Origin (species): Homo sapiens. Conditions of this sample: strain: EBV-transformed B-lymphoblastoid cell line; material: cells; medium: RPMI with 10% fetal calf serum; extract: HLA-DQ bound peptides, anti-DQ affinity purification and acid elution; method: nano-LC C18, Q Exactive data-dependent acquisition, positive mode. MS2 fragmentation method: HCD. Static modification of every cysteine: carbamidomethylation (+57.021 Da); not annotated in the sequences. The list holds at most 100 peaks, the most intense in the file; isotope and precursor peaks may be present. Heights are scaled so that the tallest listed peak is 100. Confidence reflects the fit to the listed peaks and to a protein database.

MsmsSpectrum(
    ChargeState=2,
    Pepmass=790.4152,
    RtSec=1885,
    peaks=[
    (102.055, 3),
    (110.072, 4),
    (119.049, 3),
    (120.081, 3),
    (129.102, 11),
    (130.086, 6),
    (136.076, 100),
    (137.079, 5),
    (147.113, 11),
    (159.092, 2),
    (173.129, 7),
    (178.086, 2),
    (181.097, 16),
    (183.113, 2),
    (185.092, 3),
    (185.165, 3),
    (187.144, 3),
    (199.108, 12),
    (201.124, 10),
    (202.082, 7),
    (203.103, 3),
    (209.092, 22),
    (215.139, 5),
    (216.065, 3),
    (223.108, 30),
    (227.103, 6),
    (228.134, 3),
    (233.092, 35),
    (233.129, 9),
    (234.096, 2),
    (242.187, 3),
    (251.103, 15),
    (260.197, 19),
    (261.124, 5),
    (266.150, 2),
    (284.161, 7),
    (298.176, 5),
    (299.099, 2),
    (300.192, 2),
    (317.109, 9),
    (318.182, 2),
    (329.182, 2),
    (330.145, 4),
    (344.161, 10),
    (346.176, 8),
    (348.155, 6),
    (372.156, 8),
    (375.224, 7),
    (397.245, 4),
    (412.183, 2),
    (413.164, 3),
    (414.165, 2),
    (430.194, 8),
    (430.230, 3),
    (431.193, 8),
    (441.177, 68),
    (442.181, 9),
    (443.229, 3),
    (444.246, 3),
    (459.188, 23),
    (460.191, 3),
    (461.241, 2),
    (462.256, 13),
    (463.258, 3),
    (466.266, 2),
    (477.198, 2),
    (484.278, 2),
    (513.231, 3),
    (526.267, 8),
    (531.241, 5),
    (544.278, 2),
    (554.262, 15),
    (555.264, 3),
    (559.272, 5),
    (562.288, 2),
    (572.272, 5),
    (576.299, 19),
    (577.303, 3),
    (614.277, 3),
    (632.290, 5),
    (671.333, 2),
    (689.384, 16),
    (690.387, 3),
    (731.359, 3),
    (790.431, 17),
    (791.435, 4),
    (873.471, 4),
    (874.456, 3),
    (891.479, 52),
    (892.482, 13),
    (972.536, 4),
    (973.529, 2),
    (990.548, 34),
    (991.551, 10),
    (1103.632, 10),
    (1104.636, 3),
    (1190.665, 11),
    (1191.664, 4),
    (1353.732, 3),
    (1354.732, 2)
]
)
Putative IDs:
#1 Q[Deamidated]PYSLVTTLNSDLK (prob. 99%)
Molecular formula: C70H114N16O25; Calculated mass: 1578.8141 Da; Mass error: +1.1 ppm; Matched intensity: 72%; Source protein: Apolipoprotein B-100 (APOB, P04114); Species: Homo sapiens; Precursor neutral mass: 1578.816 Da; Order taken from the database: Q1-P2
What each peak is: 136.076 immonium Y, 891.479 y8, 233.092 int. YS-H2O, 990.548 y9, 223.108 int. YS-CO, 459.188 b4-H2O, 209.092 b2-H2O, 576.299 y5, 260.197 y2, 689.384 y6, 251.103 int. YS, 462.256 y4, 892.482 y8 iso1, 199.108 a2, 147.113 y1, 129.102 y1-H2O, 1190.665 y11, 991.551 y9 iso1, 201.124 int. SL, 1103.632 y10, 233.129 int. PY-CO, 317.109 int. NSD, 430.194 int. LNSD, 372.156 b3-H2O, 173.129 int. SL-CO, 202.082 int. NS, 375.224 y3, 130.086 y1-NH3, 348.155 int. PYS, 227.103 b2, 572.272 b5-H2O, 215.139 int. TL, 261.124 int. PY, 559.272 y5-NH3, 137.079 immonium Y iso1, 330.145 int. PYS-H2O, 873.471 y8-H2O, 972.536 y9-H2O, 1191.664 y11 iso1, 577.303 y5 iso1, 228.134 int. LN, 1353.732 y12, 102.055 a1, 185.092 int. TT-H2O, 1104.636 y10 iso1, 460.191 b4-H2O iso1, 874.456 y8-NH3, 242.187 y2-H2O, 430.230 int. TTLN, 187.144 int. TL-CO, 690.387 y6 iso1, 203.103 int. TT, 463.258 int. YSLV, 444.246 y4-H2O, 234.096 int. YS-H2O iso1, 183.113 int. SL-H2O, 477.198 b4, 461.241 int. PYSL, 300.192 int. SLV, 329.182 int. TLN, 1354.732 y12 iso1, 299.099 int. NSD-H2O